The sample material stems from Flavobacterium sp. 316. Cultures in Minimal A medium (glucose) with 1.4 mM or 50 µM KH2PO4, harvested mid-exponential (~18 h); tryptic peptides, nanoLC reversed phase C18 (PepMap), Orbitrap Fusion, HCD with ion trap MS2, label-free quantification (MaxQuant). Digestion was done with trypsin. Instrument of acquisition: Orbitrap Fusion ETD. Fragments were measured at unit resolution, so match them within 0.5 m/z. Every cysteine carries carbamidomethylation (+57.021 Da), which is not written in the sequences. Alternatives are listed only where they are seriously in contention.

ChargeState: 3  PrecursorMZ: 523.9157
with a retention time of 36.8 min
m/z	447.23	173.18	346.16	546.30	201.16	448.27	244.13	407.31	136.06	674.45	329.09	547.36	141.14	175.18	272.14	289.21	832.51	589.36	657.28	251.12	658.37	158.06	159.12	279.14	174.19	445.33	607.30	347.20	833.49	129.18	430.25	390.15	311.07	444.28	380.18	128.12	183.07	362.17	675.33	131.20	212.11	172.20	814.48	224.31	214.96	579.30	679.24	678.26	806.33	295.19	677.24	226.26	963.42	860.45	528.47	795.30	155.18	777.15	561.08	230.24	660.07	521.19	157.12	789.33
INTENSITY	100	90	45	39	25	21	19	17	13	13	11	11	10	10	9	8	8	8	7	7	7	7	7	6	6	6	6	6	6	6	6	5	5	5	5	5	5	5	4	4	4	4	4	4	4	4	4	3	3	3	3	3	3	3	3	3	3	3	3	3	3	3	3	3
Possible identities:
1. TVQDYMGTQVTGNR - 99%
Mods: none; Elemental formula: C64H104N20O24S; Calculated monoisotopic mass: 1568.7253 Da; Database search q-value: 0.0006; Protein match: GldK (pkn1_2, A0A1G5KD68); Observed mass: 1568.725 Da
Peak annotations: imm. Y (136.06), y1-H2O (157.12), a2 (173.18), y1 (175.18), b2 (201.16), y2-NH3 (272.14), y2 (289.21), b3 or y3-NH3 (329.09), y3 (346.16), y4-NH3 (430.25), b4 (444.28), y4 (447.23), y4 13C (448.27), y5 (546.30), y5 13C (547.36), b5 (607.30), y6 (674.45), y6 13C (675.33), b7 (795.30), y8-H2O (814.48), y8 (832.51), y9 (963.42)